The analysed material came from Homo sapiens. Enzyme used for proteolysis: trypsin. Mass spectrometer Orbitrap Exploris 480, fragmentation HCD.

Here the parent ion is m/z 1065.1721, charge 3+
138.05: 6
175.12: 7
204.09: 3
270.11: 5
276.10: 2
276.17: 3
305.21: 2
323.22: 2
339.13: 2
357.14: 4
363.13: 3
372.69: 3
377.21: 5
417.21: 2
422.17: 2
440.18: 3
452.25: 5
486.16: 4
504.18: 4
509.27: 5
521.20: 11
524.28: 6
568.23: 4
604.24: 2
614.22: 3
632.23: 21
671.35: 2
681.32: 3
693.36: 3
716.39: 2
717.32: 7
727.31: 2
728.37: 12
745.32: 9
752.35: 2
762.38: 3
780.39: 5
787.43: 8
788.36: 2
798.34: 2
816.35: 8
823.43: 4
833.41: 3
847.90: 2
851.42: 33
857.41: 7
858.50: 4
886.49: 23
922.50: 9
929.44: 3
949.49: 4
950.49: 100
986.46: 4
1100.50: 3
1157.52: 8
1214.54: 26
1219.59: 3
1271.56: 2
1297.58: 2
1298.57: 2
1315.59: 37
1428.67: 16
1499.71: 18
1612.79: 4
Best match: [+304.2071]-M[+15.9949]GPSSAVPGDSM[+15.9949]QLAITGGNEEGFFTTR (99%)
Elemental formula: C129[13C]7H214N34[15N]2O48S2
Intensity explained: 81%
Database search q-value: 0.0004
Taxon: Homo sapiens
Residues the ladder does not order: P3-S4, P8-D10, S11-Q13
Matched peaks: 175.12 is y1, 276.17 is y2, 377.21 is y3, 524.28 is y4, 671.35 is y5, 728.37 is y6, 857.41 is y7, 986.46 is y8, 1100.50 is y9, 1157.52 is y10, 1214.54 is y11, 1315.59 is y12, 1428.67 is y13, 1499.71 is y14, 1612.79 is y15, 452.25 is b1, 509.27 is b2, 693.36 is b4, 780.39 is b5, 851.42 is b6, 950.49 is b7, 1219.59 is b10, 1297.58 is y12-H2O, 1298.57 is y12-NH3, 716.39 is b5-CH4SO, 762.38 is b5-H2O, 787.43 is b6-CH4SO, 833.41 is b6-H2O, 886.49 is b7-CH4SO, 823.43 is a6, 922.50 is a7, 270.11 is PGD internal, 276.10 is M[+15.9949]Q internal, 357.14 is PGDS internal, 363.13 is SM[+15.9949]Q internal, 504.18 is PGDSM[+15.9949] internal, 632.23 is PGDSM[+15.9949]Q internal, 305.21 is intact tag